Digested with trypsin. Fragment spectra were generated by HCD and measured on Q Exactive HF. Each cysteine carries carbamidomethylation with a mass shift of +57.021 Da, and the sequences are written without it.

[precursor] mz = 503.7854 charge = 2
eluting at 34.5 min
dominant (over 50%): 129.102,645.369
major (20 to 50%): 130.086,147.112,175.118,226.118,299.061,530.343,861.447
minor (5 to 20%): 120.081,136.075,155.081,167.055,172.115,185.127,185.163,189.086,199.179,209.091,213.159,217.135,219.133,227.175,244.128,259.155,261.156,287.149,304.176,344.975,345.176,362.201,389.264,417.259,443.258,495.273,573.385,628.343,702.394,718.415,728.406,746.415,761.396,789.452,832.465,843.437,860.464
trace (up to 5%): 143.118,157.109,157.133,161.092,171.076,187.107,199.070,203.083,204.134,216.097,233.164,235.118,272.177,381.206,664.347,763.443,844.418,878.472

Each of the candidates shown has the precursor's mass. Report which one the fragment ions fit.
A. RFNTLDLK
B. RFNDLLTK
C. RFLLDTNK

Final answer: C, RFLLDTNK. Match counts for b and y ions: 3 for A, 3 for B and 9 for C.

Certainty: very high, 99%
Fragment ions:
| m/z | ion |
|---|---|
| 147.11 | y(1) |
| 261.16 | y(2) |
| 362.20 | y(3) |
| 304.18 | b(2) |
| 417.26 | b(3) |
| 530.34 | b(4) |
| 645.37 | b(5) |
| 746.42 | b(6) |
| 860.46 | b(7) |
| 129.10 | y(1)-H2O |
| 130.09 | y(1)-NH3 |
| 244.13 | y(2)-NH3 |
| 345.18 | y(3)-NH3 |
| 287.15 | b(2)-NH3 |
| 628.34 | b(5)-NH3 |
| 728.41 | b(6)-H2O |
| 843.44 | b(7)-NH3 |
| 389.26 | a(3) |
| 832.47 | a(7) |
| 495.27 | precursor-NH3++ |
| 199.18 | int(LL-CO) |
| 216.10 | int(TN) |
| 227.18 | int(LL) |
| 120.08 | immonium F |